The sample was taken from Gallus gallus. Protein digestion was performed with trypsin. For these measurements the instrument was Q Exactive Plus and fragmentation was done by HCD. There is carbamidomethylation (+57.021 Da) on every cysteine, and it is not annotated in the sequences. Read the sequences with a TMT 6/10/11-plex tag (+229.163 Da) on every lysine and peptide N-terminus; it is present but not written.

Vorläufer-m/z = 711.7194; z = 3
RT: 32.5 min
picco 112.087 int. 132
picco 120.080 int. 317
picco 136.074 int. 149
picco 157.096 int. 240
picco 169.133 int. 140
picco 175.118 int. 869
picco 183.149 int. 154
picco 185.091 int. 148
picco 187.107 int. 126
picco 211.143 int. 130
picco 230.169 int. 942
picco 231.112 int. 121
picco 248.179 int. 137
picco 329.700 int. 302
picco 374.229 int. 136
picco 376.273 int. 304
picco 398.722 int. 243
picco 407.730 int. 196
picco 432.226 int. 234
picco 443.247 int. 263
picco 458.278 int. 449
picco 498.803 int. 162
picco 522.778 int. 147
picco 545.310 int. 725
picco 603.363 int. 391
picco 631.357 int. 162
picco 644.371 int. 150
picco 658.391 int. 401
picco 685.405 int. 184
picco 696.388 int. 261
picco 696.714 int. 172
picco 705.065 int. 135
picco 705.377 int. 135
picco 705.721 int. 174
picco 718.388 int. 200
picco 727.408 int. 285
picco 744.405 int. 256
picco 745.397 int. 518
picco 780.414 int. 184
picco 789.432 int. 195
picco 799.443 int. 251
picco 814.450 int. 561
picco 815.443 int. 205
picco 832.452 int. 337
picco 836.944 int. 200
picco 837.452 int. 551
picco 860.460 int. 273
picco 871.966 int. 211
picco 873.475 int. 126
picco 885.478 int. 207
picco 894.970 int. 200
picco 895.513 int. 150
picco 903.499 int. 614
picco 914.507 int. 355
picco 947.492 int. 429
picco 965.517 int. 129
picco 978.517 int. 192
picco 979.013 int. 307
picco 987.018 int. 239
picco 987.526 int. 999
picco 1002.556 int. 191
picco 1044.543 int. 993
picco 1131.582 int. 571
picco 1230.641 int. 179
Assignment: SDLLSSAVSPSAADLLMAR
Confidence: 99%
Modified residues: only the fixed ones
Chemical formula: C88[13C]4H158N23[15N]O31S
Error: +0.6 ppm
Intensity explained: 50%
Bond coverage: 13 of 18
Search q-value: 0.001
From protein: ASPSCR1, UBX domain containing tether for SLC2A4 (ASPSCR1, A0A8V1AMD8)
Organism: Gallus gallus
Stretches of unproven order: S1-D2, L15-A18
Annotation: immonium R-17 = 112.087, SP-28 internal = 157.096, y1 = 175.118, SP internal = 185.091, VS internal = 187.107, whole tag = 230.169, b2 = 432.226, y10^2+ = 522.778, b3 = 545.310, y5 = 603.363, b4 = 658.391, parent-18^3+ = 705.721, y6 = 718.388, b5-18 = 727.408, y7 = 789.432, b6-18 = 814.450, b6 = 832.452, y8 = 860.460, b7-18 = 885.478, b7 = 903.499, y9 = 947.492, b8 = 1002.556, y10 = 1044.543, y11 = 1131.582, y12 = 1230.641